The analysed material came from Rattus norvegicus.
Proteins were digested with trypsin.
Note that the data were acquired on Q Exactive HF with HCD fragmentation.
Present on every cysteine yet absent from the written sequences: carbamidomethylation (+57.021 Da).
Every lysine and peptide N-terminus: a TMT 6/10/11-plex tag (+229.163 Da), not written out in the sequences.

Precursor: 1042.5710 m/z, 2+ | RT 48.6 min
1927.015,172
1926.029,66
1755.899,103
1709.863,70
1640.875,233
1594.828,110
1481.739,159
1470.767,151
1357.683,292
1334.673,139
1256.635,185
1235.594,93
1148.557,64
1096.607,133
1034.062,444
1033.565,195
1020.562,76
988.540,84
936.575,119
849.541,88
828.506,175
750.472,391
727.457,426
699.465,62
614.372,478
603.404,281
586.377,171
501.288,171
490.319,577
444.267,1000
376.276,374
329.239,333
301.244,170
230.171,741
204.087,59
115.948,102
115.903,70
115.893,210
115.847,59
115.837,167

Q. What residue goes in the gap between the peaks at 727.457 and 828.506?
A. Observed 101.049, residue mass 101.048, matched to threonine (T).

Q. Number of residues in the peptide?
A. Peptide length = 14 residues.

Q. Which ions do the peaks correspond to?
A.
- 376.276: y1 +K
- 490.319: y2 +N
- 603.404: y3 +I
- 750.472: y4 +F
- 849.541: y5 +V
- 936.575: y6 +S
- 1096.607: y7 +C
- 1256.635: y8 +C
- 1357.683: y9 +T
- 1470.767: y10 +L
- 1640.875: y12 +GL
- 1755.899: y13 +D
- 329.239: b1 +V
- 444.267: b2 +D
- 501.288: b3 +G
- 614.372: b4 +L
- 727.457: b5 +L
- 828.506: b6 +T
- 988.540: b7 +C
- 1148.557: b8 +C
- 1235.594: b9 +S
- 1334.673: b10 +V
- 1481.739: b11 +F
- 1594.828: b12 +I
- 586.377: y3-NH3
- 301.244: a1
- 699.465: a5
- 1033.565: precursor-H2O²⁺
- 1034.062: precursor-NH3²⁺
- 230.171: cleaved tag

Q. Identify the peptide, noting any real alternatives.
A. VDGLLTCCSVFINK (firm)

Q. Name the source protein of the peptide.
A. N(G),N(G)-dimethylarginine dimethylaminohydrolase 1 (Ddah1, O08557), residues 268 to 281.